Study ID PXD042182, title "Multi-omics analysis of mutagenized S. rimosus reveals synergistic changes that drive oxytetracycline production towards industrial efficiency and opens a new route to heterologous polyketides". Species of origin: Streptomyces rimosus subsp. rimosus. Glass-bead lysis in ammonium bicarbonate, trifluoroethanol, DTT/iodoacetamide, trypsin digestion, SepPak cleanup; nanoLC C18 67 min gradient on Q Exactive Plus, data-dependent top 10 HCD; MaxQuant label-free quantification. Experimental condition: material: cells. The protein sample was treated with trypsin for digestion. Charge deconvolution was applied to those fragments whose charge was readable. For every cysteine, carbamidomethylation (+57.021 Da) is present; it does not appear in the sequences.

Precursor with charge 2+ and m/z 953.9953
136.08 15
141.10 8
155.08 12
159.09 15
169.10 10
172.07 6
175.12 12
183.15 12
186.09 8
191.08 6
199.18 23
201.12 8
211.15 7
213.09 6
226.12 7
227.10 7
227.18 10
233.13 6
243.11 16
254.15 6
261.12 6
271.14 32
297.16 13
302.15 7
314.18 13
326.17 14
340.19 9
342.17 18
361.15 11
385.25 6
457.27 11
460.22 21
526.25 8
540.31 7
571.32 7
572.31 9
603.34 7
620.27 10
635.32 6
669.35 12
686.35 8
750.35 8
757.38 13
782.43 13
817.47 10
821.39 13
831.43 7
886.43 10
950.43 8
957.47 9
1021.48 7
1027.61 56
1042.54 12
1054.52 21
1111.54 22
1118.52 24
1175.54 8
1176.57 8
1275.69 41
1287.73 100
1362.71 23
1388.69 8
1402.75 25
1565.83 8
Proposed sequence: VGNAYDPYPLTLDEIVK (confidence 0.90)
Modified residues: none | Formula: C88H135N19O28 | Calculated monoisotopic mass: 1905.9724 Da | Bonds covered: 7 of 16 | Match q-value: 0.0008 | Protein: Transcription termination/antitermination protein NusG (nusG, A0ABY3Z3M6) | Protein positions: 196-212 | Species: Streptomyces rimosus | Precursor neutral mass: 1905.976 Da | Cleavage: one end was not made by the enzyme | Residues whose order the peaks leave open: V1-N3, P7-Y8, P9-L10, T11-L12, D13-K17
Peak annotations:
603.34 → y5
817.47 → y7 +TL
1027.61 → y9 +PL
1287.73 → y11 +PY
1402.75 → y12 +D
1565.83 → y13 +Y
271.14 → b3 +VGN
342.17 → b4 +A
620.27 → b6 +YD
457.27 → y8-NH3^2
314.18 → a4
243.11 → int. GNA
540.31 → int. PLTLD
572.31 → int. PYPLT
669.35 → int. PLTLDE
136.08 → immonium Y